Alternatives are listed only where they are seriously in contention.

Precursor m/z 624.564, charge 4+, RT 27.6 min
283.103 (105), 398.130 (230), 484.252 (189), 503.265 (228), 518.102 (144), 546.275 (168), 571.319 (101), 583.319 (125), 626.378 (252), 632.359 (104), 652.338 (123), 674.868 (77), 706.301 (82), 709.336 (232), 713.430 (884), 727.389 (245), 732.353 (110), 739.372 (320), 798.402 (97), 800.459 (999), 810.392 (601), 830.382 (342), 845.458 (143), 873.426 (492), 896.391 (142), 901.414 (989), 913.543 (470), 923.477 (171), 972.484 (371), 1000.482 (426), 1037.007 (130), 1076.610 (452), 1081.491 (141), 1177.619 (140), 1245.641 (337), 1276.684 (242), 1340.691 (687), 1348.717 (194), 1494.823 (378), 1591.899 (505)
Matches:
#1 RPTEVSC[Carbamidomethyl]AVM[Oxidation]SGQYLSPAELKR, probability 90%
Modified residues: carbamidomethylation on C7 and oxidation on M10
Matched intensity: 50%
Bond coverage: 10 of 21
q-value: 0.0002
From protein: Uncharacterized protein (CHLRE_06g272850v5, A8HVP7)
Protein's organism: Chlamydomonas reinhardtii
Marked peaks:
b4: 484.252
b5: 583.319
b6-H2O: 652.338
y12^2: 674.868
y6: 713.430
y13-H2O^2: 739.372
y7: 800.459
b7: 830.382
a8: 873.426
b8: 901.414
y8: 913.543
b9: 1000.482
y9: 1076.610
y12: 1348.717

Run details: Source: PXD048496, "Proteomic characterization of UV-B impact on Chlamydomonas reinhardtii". The sample analysed here came from Chlamydomonas reinhardtii. Enzyme: trypsin. What were the spectra measured on? Q Exactive HF.